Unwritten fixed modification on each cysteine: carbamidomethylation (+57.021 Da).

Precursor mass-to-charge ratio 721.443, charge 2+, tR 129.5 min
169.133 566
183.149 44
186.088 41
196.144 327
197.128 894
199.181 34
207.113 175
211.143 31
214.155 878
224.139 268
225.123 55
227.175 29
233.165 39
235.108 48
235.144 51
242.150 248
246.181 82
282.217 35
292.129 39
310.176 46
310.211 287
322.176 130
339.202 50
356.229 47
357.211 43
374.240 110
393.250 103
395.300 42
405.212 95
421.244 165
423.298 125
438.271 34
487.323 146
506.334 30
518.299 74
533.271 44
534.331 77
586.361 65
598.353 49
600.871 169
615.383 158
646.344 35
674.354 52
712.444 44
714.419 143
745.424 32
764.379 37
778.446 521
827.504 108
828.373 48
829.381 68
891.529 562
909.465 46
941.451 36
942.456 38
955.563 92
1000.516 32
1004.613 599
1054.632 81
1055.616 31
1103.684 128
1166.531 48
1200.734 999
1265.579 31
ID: QLPVILYQIQVK [99%]
Formula: C69H116N16O17
Calculated mass: 1440.8704 Da
Share of listed intensity explained: 84%
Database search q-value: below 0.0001
Protein: Proline--tRNA ligase (proS, O66690)
Taxon: Aquifex aeolicus
Observed mass: 1440.871 Da
Stretches of unproven order: Q1-L2, V11-K12
Identified fragments:
internal PV-CO	169.133
internal LP-CO	183.149
internal PV	197.128
internal IL-CO	199.181
internal LP	211.143
a2	214.155
b2-H2O	224.139
b2-NH3	225.123
internal IL	227.175
b2	242.150
y2	246.181
internal YQ	292.129
internal LPV	310.211
b3-NH3	322.176
b3	339.202
y3-H2O	356.229
y3-NH3	357.211
y3	374.240
internal LYQ	405.212
b4-NH3	421.244
internal LPVI	423.298
b4	438.271
y4	487.323
internal ILYQ	518.299
internal YQIQ	533.271
b5-NH3	534.331
internal PVILY	586.361
y5-NH3	598.353
y10^2+	600.871
y5	615.383
internal PVILYQ	714.419
y6	778.446
b7	827.504
y7	891.529
b8	955.563
y8	1004.613
y9	1103.684
y10	1200.734

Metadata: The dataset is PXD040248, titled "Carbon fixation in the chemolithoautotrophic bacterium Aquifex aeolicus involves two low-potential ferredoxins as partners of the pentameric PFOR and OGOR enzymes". Species: Aquifex aeolicus. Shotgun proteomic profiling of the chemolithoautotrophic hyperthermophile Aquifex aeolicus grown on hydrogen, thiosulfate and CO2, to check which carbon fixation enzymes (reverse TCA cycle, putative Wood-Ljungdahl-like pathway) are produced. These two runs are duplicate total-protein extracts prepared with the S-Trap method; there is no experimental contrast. Experimental condition: strain: VF5; material: cells; medium: SME mineral medium with H2/CO2 and thiosulfate; time: late exponential phase; extract: soluble fraction. Enzymatic digestion was performed using trypsin. Setup: Q Exactive, HCD.